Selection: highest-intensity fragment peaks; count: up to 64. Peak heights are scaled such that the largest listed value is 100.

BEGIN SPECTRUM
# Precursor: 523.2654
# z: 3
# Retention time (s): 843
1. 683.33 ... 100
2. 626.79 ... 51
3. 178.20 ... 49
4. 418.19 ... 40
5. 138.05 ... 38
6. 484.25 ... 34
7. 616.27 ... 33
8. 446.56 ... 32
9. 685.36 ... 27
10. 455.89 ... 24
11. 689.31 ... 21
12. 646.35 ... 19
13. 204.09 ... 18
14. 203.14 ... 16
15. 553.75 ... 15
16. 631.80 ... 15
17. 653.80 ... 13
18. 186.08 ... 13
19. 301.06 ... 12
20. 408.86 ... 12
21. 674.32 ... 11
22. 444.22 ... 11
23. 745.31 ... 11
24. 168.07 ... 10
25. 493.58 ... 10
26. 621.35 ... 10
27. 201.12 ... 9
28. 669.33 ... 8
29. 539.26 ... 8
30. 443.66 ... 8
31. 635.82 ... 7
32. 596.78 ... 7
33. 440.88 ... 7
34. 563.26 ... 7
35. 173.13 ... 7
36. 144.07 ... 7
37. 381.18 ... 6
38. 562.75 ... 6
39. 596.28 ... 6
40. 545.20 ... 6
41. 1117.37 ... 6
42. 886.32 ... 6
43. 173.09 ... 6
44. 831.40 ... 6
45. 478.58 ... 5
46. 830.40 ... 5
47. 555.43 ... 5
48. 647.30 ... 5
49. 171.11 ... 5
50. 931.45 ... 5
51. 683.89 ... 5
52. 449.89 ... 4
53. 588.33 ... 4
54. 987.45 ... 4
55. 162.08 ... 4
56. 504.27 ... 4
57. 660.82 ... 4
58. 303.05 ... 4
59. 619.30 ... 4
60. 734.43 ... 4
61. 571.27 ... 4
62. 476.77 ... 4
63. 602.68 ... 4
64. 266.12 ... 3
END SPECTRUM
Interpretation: RTADGDEGGKHQLIA, almost certain, 99%
Monoisotopic mass: 1566.7750 Da | Share of listed intensity explained: 32% | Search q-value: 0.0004 | Precursor neutral mass: 1566.774 Da | Residues the ladder does not order: R1-D4, G5-D6, G8-K10, I14-A15
Fragment annotation: 203.14: y2 | 444.22: b4 | 476.77: y9++ | 553.75: b11-H2O++ | 562.75: b11++ | 563.26: b11++ 13C | 616.27: b6 | 626.79: b12++ | 674.32: b13-H2O++ | 683.33: b13++ | 745.31: b7 | 987.45: b10

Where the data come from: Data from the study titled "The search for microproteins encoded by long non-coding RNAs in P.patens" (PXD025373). The sample originates from Physcomitrium patens. There was no protease digestion in this experiment. Run on Q Exactive HF, fragmented with HCD.